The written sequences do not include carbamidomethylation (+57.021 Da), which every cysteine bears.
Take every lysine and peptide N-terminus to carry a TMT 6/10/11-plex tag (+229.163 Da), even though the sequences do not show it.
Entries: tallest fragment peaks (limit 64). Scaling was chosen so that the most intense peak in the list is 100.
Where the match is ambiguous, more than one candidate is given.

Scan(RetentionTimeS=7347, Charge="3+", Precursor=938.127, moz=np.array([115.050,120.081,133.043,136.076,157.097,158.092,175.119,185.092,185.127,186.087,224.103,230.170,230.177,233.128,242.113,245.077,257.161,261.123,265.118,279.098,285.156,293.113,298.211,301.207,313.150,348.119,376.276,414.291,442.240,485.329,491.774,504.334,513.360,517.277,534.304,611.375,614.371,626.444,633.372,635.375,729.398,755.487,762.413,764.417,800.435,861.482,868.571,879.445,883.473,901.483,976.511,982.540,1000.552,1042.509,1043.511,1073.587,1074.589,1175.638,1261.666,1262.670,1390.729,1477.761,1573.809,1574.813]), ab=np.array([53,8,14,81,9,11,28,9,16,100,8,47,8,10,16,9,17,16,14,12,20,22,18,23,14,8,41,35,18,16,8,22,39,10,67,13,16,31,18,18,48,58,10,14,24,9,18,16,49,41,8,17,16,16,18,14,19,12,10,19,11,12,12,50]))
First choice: ALAEDATVYEYDSIYDEMQK
Match confidence: almost certain
Modified residues: only the fixed ones | Bond coverage: 14 of 19 | Source protein: Nuclear speckle splicing regulatory protein 1 (NSRP1, Q9H0G5) | Residues: 65-84 | Organism: Homo sapiens | Neutral mass: 2811.359 Da | Residues the ladder does not order: Y9-I14
Peak annotations: 376.28 is y1; 504.33 is y2; 635.38 is y3; 764.42 is y4; 879.45 is y5; 1042.51 is y6; 301.21 is b1; 414.29 is b2; 485.33 is b3; 614.37 is b4; 729.40 is b5; 800.44 is b6; 901.48 is b7; 1000.55 is b8; 883.47 is b7-H2O; 982.54 is b8-H2O; 136.08 is imm(Y); 230.17 is cleaved tag; 1043.51 is y6 isotope

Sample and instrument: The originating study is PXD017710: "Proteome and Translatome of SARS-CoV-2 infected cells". organism=Homo sapiens. The digest was prepared with trypsin. Recorded with HCD fragmentation (instrument: Q Exactive HF).